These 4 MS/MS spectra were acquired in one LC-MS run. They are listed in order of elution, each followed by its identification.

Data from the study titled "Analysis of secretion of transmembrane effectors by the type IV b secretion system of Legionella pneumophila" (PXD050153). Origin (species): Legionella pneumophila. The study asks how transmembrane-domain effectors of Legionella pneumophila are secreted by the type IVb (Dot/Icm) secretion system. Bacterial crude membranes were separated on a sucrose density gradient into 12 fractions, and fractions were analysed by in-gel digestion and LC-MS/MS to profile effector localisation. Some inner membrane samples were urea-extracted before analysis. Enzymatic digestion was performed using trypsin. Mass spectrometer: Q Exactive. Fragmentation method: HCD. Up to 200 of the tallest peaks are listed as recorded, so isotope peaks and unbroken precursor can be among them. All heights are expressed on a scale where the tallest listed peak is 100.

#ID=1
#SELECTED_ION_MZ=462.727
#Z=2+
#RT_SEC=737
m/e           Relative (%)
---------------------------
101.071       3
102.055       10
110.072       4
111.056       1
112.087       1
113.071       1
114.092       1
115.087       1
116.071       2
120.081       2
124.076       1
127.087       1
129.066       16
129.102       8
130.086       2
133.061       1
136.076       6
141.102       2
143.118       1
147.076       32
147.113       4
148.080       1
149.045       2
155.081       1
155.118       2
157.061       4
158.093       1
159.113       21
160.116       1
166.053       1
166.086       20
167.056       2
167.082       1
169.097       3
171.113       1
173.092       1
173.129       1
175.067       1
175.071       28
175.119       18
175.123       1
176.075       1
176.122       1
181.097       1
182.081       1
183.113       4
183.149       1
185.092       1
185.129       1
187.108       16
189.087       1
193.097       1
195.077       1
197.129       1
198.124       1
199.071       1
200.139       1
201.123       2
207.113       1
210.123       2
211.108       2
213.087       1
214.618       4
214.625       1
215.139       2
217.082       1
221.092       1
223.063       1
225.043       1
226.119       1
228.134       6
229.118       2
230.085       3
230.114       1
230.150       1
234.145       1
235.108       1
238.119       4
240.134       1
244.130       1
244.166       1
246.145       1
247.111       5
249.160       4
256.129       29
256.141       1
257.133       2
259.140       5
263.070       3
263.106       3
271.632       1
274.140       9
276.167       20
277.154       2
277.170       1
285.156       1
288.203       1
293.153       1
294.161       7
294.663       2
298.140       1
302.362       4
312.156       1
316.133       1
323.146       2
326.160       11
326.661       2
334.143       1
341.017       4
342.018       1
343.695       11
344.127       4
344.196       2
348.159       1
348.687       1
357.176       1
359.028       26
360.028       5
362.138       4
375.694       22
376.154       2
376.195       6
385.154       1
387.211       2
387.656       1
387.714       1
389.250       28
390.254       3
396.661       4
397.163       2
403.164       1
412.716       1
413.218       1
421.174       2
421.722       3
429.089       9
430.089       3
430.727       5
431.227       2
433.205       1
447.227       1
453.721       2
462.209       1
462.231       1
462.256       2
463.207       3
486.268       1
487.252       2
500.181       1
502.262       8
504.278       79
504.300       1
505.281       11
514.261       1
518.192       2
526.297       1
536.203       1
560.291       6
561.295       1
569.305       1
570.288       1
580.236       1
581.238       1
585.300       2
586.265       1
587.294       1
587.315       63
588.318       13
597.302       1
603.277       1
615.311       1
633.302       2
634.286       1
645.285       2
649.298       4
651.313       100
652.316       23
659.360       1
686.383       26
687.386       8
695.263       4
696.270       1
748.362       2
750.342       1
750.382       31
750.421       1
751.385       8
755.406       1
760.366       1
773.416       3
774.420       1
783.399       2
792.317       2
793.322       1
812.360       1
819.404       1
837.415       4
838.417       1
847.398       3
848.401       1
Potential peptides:
* SSVM[+15.9949]DITR (prob. 99%)
Marked peaks: 112.087 (imm(R-NH3)) | 147.076 (a2) | 148.080 (a2 isotope) | 157.061 (b2-H2O) | 158.093 (y1-NH3) | 159.113 (internal-SV-CO) | 160.116 (internal-SV-CO isotope) | 169.097 (internal-SV-H2O) | 175.071 (b2) | 175.119 (y1) | 176.075 (b2 isotope) | 176.122 (y1 isotope) | 187.108 (internal-SV) | 197.129 (internal-IT-H2O) | 201.123 (internal-DI-CO) | 215.139 (internal-IT) | 229.118 (internal-DI) | 244.130 (y4-NH3++) | 246.145 (a3) | 247.111 (internal-VM[+15.9949]) | 256.129 (b3-H2O) | 257.133 (b3-H2O isotope) | 259.140 (y2-NH3) | 263.070 (internal-M[+15.9949]D) | 274.140 (b3) | 276.167 (y2) | 277.170 (y2 isotope) | 294.161 (y5-CH4SO++) | 294.663 (y5-CH4SO++ isotope) | 316.133 (internal-SVM[+15.9949]-H2O) | 326.160 (y5++) | 326.661 (y5++ isotope) | 334.143 (internal-SVM[+15.9949]) | 343.695 (y6-CH4SO++) | 344.196 (y6-CH4SO++ isotope) | 357.176 (b4-CH4SO) | 362.138 (internal-VM[+15.9949]D) | 375.694 (y6++) | 376.154 (internal-M[+15.9949]DI) | 376.195 (y6++ isotope) | 389.250 (y3) | 390.254 (y3 isotope) | 403.164 (b4-H2O) | 421.174 (b4) | 430.727 (prec-CH4SO++) | 431.227 (prec-CH4SO++ isotope) | 453.721 (prec-H2O++) | 486.268 (y4-H2O) | 487.252 (y4-NH3) | 504.278 (y4) | 505.281 (y4 isotope) | 518.192 (b5-H2O) | 536.203 (b5) | 587.315 (y5-CH4SO) | 588.318 (y5-CH4SO isotope) | 633.302 (y5-H2O) | 634.286 (y5-NH3) | 651.313 (y5) | 652.316 (y5 isotope) | 686.383 (y6-CH4SO) | 687.386 (y6-CH4SO isotope) | 750.382 (y6) | 751.385 (y6 isotope) | 773.416 (y7-CH4SO) | 774.420 (y7-CH4SO isotope) | 819.404 (y7-H2O) | 837.415 (y7) | 838.417 (y7 isotope)

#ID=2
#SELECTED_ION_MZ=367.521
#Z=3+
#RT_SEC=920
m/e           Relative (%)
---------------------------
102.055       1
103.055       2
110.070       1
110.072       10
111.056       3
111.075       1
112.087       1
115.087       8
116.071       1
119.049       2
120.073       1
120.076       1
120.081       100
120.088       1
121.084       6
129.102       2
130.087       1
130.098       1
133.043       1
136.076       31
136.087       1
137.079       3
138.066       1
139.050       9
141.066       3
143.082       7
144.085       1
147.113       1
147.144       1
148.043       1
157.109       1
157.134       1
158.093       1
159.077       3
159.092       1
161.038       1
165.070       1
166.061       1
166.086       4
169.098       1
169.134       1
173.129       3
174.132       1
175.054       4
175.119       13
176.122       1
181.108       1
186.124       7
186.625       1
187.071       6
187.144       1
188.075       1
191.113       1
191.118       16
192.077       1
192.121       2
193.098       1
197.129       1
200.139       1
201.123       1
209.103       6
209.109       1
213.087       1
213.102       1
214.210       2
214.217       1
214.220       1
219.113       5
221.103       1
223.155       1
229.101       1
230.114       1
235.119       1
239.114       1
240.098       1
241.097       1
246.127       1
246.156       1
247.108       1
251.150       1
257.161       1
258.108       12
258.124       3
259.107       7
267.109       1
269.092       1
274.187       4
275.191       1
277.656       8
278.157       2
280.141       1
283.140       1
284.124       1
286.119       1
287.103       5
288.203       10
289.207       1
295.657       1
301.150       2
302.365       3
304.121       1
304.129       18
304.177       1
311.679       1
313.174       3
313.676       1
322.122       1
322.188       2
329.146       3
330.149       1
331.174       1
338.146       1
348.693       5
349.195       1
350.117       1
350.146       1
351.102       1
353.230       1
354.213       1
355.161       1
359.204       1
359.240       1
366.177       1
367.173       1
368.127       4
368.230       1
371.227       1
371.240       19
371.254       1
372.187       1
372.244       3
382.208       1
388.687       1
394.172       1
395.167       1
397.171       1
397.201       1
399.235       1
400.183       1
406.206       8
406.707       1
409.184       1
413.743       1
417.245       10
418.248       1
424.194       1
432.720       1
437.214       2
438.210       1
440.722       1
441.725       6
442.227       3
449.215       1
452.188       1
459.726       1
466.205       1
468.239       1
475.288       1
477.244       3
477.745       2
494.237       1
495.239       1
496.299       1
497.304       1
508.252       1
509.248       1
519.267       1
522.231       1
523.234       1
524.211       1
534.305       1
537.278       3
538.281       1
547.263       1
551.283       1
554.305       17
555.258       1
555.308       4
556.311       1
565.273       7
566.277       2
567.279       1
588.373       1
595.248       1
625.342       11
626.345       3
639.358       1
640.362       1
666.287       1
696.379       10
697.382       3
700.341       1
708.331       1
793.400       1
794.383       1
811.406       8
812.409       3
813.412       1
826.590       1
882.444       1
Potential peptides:
* FAADAAHELR (prob. 99%)
Marked peaks: 102.055 (imm(E)) | 110.072 (imm(H)) | 111.075 (imm(H) isotope) | 112.087 (imm(R-NH3)) | 115.087 (internal-AA-CO) | 120.081 (imm(F)) | 121.084 (imm(F) isotope) | 143.082 (internal-AA) | 144.085 (internal-AA isotope) | 157.109 (y1-H2O) | 158.093 (y1-NH3) | 159.077 (internal-AD-CO) | 175.119 (y1) | 176.122 (y1 isotope) | 181.108 (internal-AH-CO) | 187.071 (internal-AD) | 188.075 (internal-AD isotope) | 191.118 (a2) | 192.121 (a2 isotope) | 209.103 (internal-AH) | 219.113 (b2) | 239.114 (internal-HE-CO) | 258.108 (internal-AAD) | 267.109 (internal-HE) | 277.656 (y4++) | 278.157 (y4++ isotope) | 280.141 (internal-AAH) | 288.203 (y2) | 289.207 (y2 isotope) | 313.174 (y5++) | 313.676 (y5++ isotope) | 329.146 (internal-AADA) | 330.149 (internal-AADA isotope) | 338.146 (internal-AHE) | 348.693 (y6++) | 349.195 (y6++ isotope) | 395.167 (internal-DAAH) | 397.201 (y7-H2O++) | 399.235 (y3-H2O) | 406.206 (y7++) | 406.707 (y7++ isotope) | 409.184 (internal-AAHE) | 417.245 (y3) | 418.248 (y3 isotope) | 432.720 (y8-H2O++) | 441.725 (y8++) | 442.227 (y8++ isotope) | 468.239 (y9-H2O++) | 477.244 (y9++) | 477.745 (y9++ isotope) | 537.278 (y4-NH3) | 538.281 (y4-NH3 isotope) | 554.305 (y4) | 555.308 (y4 isotope) | 556.311 (y4 2nd isotope) | 625.342 (y5) | 626.345 (y5 isotope) | 696.379 (y6) | 697.382 (y6 isotope) | 793.400 (y7-H2O) | 794.383 (y7-NH3) | 811.406 (y7) | 812.409 (y7 isotope) | 813.412 (y7 2nd isotope) | 882.444 (y8)

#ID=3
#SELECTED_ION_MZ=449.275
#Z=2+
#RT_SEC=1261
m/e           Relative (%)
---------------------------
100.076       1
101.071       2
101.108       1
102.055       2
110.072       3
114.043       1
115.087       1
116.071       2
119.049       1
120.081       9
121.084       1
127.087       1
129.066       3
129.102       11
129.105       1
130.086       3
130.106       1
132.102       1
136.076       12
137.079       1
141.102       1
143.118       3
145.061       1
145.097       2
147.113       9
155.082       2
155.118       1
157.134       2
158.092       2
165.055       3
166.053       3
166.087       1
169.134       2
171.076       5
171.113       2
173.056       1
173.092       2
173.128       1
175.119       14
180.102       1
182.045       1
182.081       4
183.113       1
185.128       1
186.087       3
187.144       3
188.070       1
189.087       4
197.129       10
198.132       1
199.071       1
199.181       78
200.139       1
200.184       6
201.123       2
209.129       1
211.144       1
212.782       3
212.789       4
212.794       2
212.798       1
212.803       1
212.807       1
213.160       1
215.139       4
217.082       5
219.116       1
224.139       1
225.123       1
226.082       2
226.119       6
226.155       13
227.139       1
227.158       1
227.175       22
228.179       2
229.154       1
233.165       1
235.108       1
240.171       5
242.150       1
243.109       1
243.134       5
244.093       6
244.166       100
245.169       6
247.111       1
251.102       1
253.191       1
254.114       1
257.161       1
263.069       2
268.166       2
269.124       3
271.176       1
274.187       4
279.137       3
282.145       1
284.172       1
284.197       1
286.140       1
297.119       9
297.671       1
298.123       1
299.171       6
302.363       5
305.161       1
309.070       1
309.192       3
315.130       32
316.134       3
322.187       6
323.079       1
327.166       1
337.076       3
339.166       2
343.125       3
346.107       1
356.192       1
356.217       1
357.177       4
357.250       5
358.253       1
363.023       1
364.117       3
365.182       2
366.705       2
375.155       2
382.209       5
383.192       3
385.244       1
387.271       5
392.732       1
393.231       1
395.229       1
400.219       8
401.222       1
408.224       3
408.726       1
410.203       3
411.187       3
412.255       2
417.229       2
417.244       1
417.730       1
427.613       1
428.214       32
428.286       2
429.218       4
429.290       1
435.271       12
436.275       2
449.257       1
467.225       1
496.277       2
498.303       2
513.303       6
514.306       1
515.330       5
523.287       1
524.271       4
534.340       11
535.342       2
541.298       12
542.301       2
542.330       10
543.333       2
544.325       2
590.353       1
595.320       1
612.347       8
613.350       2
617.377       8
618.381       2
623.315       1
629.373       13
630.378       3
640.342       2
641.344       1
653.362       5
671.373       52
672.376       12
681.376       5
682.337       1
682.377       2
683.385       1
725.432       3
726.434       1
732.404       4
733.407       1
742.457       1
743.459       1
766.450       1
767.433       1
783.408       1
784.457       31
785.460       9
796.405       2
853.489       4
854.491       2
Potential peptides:
* ILENAIPK (prob. 99%)
Marked peaks: 101.108 (imm(K)) | 102.055 (imm(E)) | 129.102 (y1-H2O) | 130.086 (y1-NH3) | 130.106 (y1-H2O isotope) | 147.113 (y1) | 157.134 (internal-AI-CO) | 158.092 (internal-NA-CO) | 185.128 (internal-AI) | 186.087 (internal-NA) | 199.181 (a2) | 200.184 (a2 isotope) | 211.144 (internal-IP) | 215.139 (internal-LE-CO) | 225.123 (internal-LE-H2O) | 226.082 (internal-EN-H2O) | 226.155 (y2-H2O) | 227.139 (y2-NH3) | 227.158 (y2-H2O isotope) | 227.175 (b2) | 228.179 (b2 isotope) | 243.134 (internal-LE) | 244.093 (internal-EN) | 244.166 (y2) | 245.169 (y2 isotope) | 297.119 (internal-ENA-H2O) | 298.123 (internal-ENA-H2O isotope) | 299.171 (internal-NAI) | 315.130 (internal-ENA) | 316.134 (internal-ENA isotope) | 339.166 (internal-LEN-H2O) | 356.217 (b3) | 357.177 (internal-LEN) | 357.250 (y3) | 358.253 (y3 isotope) | 392.732 (y7++) | 393.231 (y7++ isotope) | 428.214 (internal-LENA) | 428.286 (y4) | 429.218 (internal-LENA isotope) | 429.290 (y4 isotope) | 513.303 (a5) | 514.306 (a5 isotope) | 523.287 (b5-H2O) | 524.271 (b5-NH3) | 541.298 (b5) | 542.301 (b5 isotope) | 542.330 (y5) | 543.333 (y5 isotope) | 653.362 (y6-H2O) | 671.373 (y6) | 672.376 (y6 isotope) | 766.450 (y7-H2O) | 767.433 (y7-NH3) | 784.457 (y7) | 785.460 (y7 isotope)

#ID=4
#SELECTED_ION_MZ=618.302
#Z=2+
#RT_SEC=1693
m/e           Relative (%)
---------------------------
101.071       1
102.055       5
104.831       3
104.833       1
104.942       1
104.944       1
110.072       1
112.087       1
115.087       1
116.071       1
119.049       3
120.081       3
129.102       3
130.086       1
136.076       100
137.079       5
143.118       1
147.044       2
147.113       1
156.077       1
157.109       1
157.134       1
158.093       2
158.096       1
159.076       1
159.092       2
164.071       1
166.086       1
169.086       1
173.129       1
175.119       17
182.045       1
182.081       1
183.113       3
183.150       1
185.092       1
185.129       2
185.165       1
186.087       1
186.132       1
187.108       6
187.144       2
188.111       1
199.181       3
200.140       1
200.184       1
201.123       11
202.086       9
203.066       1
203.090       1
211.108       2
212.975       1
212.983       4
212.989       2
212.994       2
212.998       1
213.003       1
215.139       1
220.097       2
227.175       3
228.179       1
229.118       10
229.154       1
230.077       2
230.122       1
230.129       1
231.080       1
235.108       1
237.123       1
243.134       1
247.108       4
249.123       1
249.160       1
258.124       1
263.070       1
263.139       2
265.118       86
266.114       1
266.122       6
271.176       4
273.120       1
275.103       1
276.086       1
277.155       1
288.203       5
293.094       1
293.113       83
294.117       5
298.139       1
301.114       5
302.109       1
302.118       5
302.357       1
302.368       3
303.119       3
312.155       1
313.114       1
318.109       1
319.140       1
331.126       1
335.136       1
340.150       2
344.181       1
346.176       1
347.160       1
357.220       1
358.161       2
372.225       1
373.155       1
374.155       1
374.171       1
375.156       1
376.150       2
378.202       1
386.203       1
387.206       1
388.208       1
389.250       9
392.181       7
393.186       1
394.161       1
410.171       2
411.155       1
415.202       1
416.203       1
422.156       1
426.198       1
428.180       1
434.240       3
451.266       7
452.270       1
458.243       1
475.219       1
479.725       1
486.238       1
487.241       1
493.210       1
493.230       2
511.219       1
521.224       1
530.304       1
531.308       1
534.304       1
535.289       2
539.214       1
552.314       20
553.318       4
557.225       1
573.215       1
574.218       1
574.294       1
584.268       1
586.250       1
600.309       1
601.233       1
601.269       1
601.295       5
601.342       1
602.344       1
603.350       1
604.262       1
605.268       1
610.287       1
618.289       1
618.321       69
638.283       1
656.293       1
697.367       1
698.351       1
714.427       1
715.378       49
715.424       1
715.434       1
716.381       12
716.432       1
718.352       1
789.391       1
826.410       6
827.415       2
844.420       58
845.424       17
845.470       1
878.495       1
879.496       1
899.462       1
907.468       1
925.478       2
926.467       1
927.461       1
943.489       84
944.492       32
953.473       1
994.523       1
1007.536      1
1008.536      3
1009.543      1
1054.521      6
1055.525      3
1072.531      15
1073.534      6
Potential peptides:
* YEVEYTYLR (prob. 99%)
Marked peaks: 102.055 (imm(E)) | 112.087 (imm(R-NH3)) | 136.076 (imm(Y)) | 137.079 (imm(Y) isotope) | 157.109 (y1-H2O) | 158.093 (y1-NH3) | 175.119 (y1) | 201.123 (internal-EV-CO) | 211.108 (internal-EV-H2O) | 229.118 (internal-EV) | 230.122 (internal-EV isotope) | 249.160 (internal-YL-CO) | 265.118 (a2) | 266.122 (a2 isotope) | 271.176 (y2-NH3) | 275.103 (b2-H2O) | 277.155 (internal-YL) | 288.203 (y2) | 293.113 (b2) | 294.117 (b2 isotope) | 340.150 (internal-EVE-H2O) | 358.161 (internal-EVE) | 374.171 (b3-H2O) | 376.150 (internal-EYT-H2O) | 378.202 (internal-TYL) | 392.181 (b3) | 393.186 (b3 isotope) | 394.161 (internal-EYT) | 410.171 (internal-YTY-H2O) | 428.180 (internal-YTY) | 434.240 (y3-NH3) | 451.266 (y3) | 452.270 (y3 isotope) | 493.230 (a4) | 521.224 (b4) | 534.304 (y4-H2O) | 535.289 (y4-NH3) | 552.314 (y4) | 553.318 (y4 isotope) | 557.225 (internal-EYTY) | 697.367 (y5-H2O) | 698.351 (y5-NH3) | 715.378 (y5) | 716.381 (y5 isotope) | 826.410 (y6-H2O) | 827.415 (y6-H2O isotope) | 844.420 (y6) | 845.424 (y6 isotope) | 925.478 (y7-H2O) | 926.467 (y7-NH3) | 943.489 (y7) | 944.492 (y7 isotope) | 1054.521 (y8-H2O) | 1055.525 (y8-H2O isotope) | 1072.531 (y8) | 1073.534 (y8 isotope)